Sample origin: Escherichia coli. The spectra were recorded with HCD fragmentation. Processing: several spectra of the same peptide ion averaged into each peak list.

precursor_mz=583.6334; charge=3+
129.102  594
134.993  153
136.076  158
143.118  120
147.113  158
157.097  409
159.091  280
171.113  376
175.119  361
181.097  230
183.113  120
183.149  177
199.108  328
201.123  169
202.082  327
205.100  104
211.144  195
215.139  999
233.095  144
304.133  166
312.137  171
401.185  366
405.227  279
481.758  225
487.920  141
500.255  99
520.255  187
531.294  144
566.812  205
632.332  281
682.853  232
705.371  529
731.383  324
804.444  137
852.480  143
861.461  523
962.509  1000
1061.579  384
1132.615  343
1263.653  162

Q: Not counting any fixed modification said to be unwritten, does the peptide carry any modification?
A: Nope.

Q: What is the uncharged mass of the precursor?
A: Taking the proton mass 1.00728 off the m/z and then multiplying by 3 gives 1747.878 Da.

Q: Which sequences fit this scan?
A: {"VGMPTMAVTGVGKDMVR": "99%"}

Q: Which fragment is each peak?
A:
129.10,a2
143.12,int(AV-28)
157.10,b2
171.11,int(AV)
175.12,y1
181.10,int(PT-18)
183.11,int(VT-18)
199.11,int(PT)
201.12,int(VT)
205.10,int(TM-28)
233.10,int(TM)
304.13,int(TMA)
401.19,int(PTMA)
405.23,y3
481.76,y9^2
487.92,y14^3
500.26,int(PTMAV)
520.26,y4
531.29,y10^2
566.81,y11^2
632.33,y12^2
682.85,y13^2
705.37,y6
731.38,y14^2
804.44,y7
861.46,y8
962.51,y9
1061.58,y10
1132.62,y11
1263.65,y12